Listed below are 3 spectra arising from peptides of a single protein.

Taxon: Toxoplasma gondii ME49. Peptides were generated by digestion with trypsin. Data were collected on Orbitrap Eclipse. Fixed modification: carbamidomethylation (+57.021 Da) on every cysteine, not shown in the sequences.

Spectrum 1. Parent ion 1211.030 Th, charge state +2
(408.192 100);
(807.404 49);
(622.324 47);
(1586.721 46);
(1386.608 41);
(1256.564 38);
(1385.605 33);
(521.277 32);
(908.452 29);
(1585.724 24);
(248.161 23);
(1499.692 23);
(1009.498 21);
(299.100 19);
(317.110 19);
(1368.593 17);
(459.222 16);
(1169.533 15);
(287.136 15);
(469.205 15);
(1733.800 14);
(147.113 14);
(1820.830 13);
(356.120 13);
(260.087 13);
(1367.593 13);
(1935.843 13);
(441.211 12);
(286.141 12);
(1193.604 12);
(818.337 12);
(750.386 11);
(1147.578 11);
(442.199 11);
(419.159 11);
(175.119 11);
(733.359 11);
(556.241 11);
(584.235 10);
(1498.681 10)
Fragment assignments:
y_1 +K 147.113
y_2 +T 248.161
y_3 +C 408.192
y_4 +I 521.277
y_5 +T 622.324
y_6 +Q 750.386
y_7 +G 807.404
y_8 +T 908.452
y_9 +T 1009.498
y_10 +C 1169.533
y_11 +S 1256.564
y_12 +E 1385.605
y_13 +I 1498.681
y_14 +S 1585.724
b_4 317.110
y_6-NH3 733.359
y_12-H2O 1367.593
b_4-H2O 299.100
b_5-H2O 356.120
b_6-H2O 469.205
b_7-H2O 584.235
b_9-H2O 818.337
internal GSD 260.087
internal DGL 286.141
internal TGQ 287.136
y_12-H2O M+1 1368.593
y_12 M+1 1386.608
Suggested sequence: GGSDGLDSFSIESCTTGQTICTK, 99%

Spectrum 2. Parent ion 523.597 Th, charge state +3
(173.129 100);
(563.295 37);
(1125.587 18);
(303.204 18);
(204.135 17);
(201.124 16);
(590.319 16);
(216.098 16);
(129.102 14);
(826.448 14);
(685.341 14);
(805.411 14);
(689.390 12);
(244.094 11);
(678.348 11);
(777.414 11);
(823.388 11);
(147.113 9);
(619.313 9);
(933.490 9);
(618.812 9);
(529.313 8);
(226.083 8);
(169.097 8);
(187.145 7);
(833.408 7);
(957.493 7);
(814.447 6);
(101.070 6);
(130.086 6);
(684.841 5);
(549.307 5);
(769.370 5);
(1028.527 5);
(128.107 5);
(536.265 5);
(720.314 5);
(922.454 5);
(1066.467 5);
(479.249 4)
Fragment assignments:
y_1 +K 147.113
y_2 +G 204.135
y_3 +V 303.204
y_6 +ATD 590.319
y_7 +V 689.390
y_8 +H 826.448
y_9 +M 957.493
y_9^2 479.249
y_10 +A 1028.527
y_11 +P 1125.587
y_11^2 563.295
y_13^2 +NE 684.841
b_2 +TV 201.124
y_1-H2O 129.102
y_1-NH3 130.086
y_12-H2O^2 618.812
y_12-NH3^2 619.313
a_2 173.129
internal PA 169.097
internal NE-CO 216.098
internal NE-H2O 226.083
internal NE 244.094
Suggested sequence: TVNEPAMHVATDVGK, 99%

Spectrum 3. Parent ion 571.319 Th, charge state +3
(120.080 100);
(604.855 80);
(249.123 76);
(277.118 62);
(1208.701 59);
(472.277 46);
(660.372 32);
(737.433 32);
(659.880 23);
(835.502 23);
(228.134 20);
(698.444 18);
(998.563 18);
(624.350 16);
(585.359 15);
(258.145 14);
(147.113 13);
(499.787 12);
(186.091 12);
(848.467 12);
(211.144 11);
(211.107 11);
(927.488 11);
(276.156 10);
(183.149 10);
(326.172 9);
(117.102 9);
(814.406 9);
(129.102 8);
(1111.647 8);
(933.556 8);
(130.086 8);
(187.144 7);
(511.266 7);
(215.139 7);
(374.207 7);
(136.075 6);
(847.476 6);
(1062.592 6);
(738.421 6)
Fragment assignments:
y_1 +K 147.113
y_2 +E 276.156
y_4 +PV 472.277
y_5 +L 585.359
y_6 +L 698.444
y_7 +H 835.502
y_8 +Y 998.563
y_8^2 499.787
y_9 +L 1111.647
y_10 +P 1208.701
y_10^2 604.855
b_2 +FE 277.118
y_1-H2O 129.102
y_1-NH3 130.086
y_2-H2O 258.145
y_11-H2O^2 659.880
a_2 249.123
internal PL-CO 183.149
internal PL 211.144
internal VQ 228.134
internal PVE 326.172
internal PLY 374.207
internal PLYH 511.266
internal PLYHL 624.350
internal PLYHLL 737.433
Imm-F 120.080
Imm-Y 136.075
Suggested sequence: FEVQPLYHLLPVEK, 99%

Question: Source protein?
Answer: Perforin-like protein PLP1 (PLP1, S8F8Y9).

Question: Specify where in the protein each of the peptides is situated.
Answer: FEVQPLYHLLPVEK (778-791), GGSDGLDSFSIESCTTGQTICTK (944-966), TVNEPAMHVATDVGK (1082-1096).

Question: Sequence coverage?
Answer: 4%, that is 52 of 1161 residues.